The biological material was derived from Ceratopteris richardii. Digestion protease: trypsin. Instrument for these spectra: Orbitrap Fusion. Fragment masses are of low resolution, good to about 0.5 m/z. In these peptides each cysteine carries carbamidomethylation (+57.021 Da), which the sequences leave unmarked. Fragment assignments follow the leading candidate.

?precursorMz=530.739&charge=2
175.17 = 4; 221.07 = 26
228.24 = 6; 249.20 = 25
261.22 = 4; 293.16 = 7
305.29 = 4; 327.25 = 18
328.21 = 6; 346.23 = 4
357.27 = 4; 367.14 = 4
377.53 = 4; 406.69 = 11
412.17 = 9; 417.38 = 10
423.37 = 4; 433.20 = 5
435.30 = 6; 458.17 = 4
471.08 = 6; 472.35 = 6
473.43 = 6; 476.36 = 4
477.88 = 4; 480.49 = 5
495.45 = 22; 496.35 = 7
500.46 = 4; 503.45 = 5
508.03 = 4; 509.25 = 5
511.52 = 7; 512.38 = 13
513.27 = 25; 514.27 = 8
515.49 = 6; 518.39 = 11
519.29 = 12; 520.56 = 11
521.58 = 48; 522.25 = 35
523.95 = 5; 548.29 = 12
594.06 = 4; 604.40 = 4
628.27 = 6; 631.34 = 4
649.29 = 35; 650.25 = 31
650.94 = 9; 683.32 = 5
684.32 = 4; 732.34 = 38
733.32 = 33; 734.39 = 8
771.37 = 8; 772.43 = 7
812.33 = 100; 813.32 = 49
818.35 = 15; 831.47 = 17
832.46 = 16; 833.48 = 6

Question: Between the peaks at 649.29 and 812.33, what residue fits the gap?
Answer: The separation is 163.04, consistent with tyrosine (Y) at residue mass 163.06.

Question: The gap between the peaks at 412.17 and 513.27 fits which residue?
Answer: The step is 101.10; threonine (T) has residue mass 101.05 and matches it.

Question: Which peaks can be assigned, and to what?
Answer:
y1	175.17
a2	221.07
b2	249.20
y3	346.23
y7^2	406.69
b3	412.17
y4	433.20
b4	513.27
b4 iso1	514.27
parent-H2O^2	521.58
y5	548.29
b5	628.27
y6-H2O	631.34
y6	649.29
y7	812.33
y7 iso1	813.32

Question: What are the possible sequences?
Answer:
- TFYTDSNGR 99%

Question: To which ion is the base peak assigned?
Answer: At m/z 812.33: y7, corresponding to the last 7 residues (YTDSNGR), charge 1+.

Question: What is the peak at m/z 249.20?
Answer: Ion: b2. m/z: 249.20. Corresponds to the first 2 residues (TF), charge 1+.